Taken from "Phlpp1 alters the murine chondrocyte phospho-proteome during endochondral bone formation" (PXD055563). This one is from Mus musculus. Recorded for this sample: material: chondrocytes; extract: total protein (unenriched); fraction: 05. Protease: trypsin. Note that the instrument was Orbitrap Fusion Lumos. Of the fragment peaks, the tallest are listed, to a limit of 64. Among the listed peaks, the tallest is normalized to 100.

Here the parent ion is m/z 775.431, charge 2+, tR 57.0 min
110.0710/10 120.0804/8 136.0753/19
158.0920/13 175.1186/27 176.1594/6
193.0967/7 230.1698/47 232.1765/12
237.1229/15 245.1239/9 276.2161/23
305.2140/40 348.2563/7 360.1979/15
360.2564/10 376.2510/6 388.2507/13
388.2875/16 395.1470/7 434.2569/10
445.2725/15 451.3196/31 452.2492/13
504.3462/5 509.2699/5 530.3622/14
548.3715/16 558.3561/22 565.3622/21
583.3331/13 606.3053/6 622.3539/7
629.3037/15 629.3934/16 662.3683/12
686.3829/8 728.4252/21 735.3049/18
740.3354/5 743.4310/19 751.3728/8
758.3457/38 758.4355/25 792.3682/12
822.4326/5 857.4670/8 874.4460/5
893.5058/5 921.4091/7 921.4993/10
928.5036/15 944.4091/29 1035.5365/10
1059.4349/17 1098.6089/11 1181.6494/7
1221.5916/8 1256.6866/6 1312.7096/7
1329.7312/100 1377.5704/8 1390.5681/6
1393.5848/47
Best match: [+304.2071]-M[+15.9949]GIAEYNK[+304.2071] - secure
Modifications: a TMTpro tag on the N-terminus, oxidation on M1 and a TMTpro tag on K8
Elemental formula: C56[13C]14H114N12[15N]4O20S
Calculated monoisotopic mass: 1548.8467 Da
Intensity explained: 31%
Bond coverage: 7 of 7
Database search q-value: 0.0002
Protein: Isoleucine--tRNA ligase, cytoplasmic (Iars1, Q8BU30)
Residues: 111-118
Observed mass: 1548.847 Da
Annotated peaks:
ion	m/z
y1	451.3196
y2	565.3622
y3	728.4252
y4	857.4670
y5	928.5036
y7	1098.6089
b1	452.2492
b2	509.2699
b3	622.3539
b5	822.4326
b2-CH4SO	445.2725
b3-CH4SO	558.3561
b4-CH4SO	629.3934
b5-CH4SO	758.4355
b6-CH4SO	921.4993
b7-CH4SO	1035.5365
parent-CH4SO++	743.4310
Imm-Y	136.0753
whole tag	305.2140